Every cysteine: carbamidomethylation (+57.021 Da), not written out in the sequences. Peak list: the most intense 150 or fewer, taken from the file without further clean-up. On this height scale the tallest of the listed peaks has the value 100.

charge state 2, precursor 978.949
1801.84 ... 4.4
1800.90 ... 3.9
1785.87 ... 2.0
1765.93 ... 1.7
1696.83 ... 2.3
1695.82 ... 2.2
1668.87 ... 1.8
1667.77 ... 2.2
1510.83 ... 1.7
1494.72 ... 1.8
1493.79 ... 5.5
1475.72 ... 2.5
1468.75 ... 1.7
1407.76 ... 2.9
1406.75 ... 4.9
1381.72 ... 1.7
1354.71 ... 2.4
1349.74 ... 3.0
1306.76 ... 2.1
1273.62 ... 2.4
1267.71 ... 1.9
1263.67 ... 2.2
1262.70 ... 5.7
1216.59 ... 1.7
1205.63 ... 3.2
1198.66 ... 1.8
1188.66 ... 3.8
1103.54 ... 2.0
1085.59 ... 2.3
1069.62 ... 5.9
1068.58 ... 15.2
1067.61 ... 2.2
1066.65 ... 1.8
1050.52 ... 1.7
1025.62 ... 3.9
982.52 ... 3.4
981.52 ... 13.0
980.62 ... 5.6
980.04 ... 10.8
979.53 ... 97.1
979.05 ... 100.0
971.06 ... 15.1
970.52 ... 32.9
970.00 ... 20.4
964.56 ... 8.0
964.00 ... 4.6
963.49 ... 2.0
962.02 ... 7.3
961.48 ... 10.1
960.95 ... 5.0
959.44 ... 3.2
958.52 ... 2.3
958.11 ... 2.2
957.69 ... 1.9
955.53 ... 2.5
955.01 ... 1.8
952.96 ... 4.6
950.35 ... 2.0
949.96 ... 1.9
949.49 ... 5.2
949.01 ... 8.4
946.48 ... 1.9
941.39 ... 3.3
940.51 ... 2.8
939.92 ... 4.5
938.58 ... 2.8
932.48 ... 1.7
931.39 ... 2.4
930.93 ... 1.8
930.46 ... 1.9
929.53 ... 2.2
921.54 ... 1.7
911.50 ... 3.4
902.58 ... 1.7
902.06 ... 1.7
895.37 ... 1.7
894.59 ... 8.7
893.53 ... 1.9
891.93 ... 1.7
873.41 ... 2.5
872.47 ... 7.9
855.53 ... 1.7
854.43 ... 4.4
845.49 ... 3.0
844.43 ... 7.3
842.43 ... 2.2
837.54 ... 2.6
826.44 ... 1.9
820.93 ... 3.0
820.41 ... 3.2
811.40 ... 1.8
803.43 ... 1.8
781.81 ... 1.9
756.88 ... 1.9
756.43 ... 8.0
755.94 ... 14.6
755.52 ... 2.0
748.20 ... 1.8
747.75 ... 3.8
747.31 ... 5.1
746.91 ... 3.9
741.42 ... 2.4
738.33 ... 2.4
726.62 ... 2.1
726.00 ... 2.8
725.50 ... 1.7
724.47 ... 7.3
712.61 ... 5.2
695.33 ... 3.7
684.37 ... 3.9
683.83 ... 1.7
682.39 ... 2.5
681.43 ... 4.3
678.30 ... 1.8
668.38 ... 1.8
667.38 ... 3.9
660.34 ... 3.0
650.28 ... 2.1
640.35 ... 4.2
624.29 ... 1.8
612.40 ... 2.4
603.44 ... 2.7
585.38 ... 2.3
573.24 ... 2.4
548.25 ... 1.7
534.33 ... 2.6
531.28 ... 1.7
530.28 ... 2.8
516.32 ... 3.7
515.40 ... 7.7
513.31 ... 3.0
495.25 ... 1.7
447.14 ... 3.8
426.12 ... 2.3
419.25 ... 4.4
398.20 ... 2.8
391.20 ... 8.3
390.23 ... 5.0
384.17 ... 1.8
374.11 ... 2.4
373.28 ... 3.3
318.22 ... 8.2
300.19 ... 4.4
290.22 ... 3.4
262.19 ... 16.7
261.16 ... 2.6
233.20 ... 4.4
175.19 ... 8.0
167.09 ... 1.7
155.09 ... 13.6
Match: GPYESGSGHSSGLGHRESR
Confidence: 0.99
Lower-ranked matches: none
PTMs: none; Theoretical neutral mass: 1955.8834 Da; Bond coverage: 15 of 18; Source protein: Hornerin (HRNR, Q86YZ3); Taxon: Homo sapiens; Neutral mass: 1955.883 Da
Fragment ions: [(175.19, "y1 +R"), (262.19, "y2 +S"), (391.20, "y3 +E"), (684.37, "y5 +HR"), (741.42, "y6 +G"), (911.50, "y8 +GL"), (1085.59, "y10 +SS"), (640.35, "y12++ +GH"), (683.83, "y13++ +S"), (712.61, "y14++ +G"), (1510.83, "y15 +S"), (755.94, "y15++"), (820.41, "y16++ +E"), (902.06, "y17++ +Y"), (155.09, "b2 +GP"), (318.22, "b3 +Y"), (447.14, "b4 +E"), (534.33, "b5 +S"), (678.30, "b7 +GS"), (872.47, "b9 +GH"), (959.44, "b10 +S"), (1103.54, "b12 +SG"), (1216.59, "b13 +L"), (1273.62, "b14 +G"), (1695.82, "b17 +HRE"), (373.28, "y3-H2O"), (530.28, "y4-NH3"), (667.38, "y5-NH3"), (724.47, "y6-NH3"), (837.54, "y7-NH3"), (893.53, "y8-H2O"), (894.59, "y8-NH3"), (981.52, "y9-NH3"), (1067.61, "y10-H2O"), (1068.58, "y10-NH3"), (1205.63, "y11-NH3"), (1785.87, "y17-NH3"), (300.19, "b3-H2O"), (573.24, "b6-H2O"), (660.34, "b7-H2O"), (941.39, "b10-H2O"), (290.22, "a3"), (419.25, "a4"), (650.28, "a7"), (844.43, "a9"), (1667.77, "a17"), (970.00, "prec-H2O++"), (668.38, "y5-NH3 M+1"), (725.50, "y6-NH3 M+1"), (873.41, "b9 M+1"), (982.52, "y9-NH3 M+1"), (1069.62, "y10-NH3 M+1"), (1696.83, "b17 M+1")]

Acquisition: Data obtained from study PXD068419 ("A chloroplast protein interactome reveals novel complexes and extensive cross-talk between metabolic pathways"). The sample comes from Chlamydomonas reinhardtii. Affinity purification-mass spectrometry of Venus-3xFLAG-tagged chloroplast proteins in Chlamydomonas reinhardtii was used to map chloroplast protein-protein interactions. Each tagged bait line was purified twice from independently grown cultures, and co-purifying proteins were identified by LC-MS/MS. Recorded for this sample: material: cells; genotype: expressing Venus-3xFLAG-tagged chloroplast protein; treatment: anti-FLAG affinity purification; medium: TP medium, air bubbling, 150 umol photons m-2 s-1 light; extract: FLAG pull-down eluate, in-gel tryptic digest. Proteins were subjected to digestion with trypsin. Instrument = Orbitrap Fusion Lumos. MS2 resolution: low (0.5 m/z tolerance).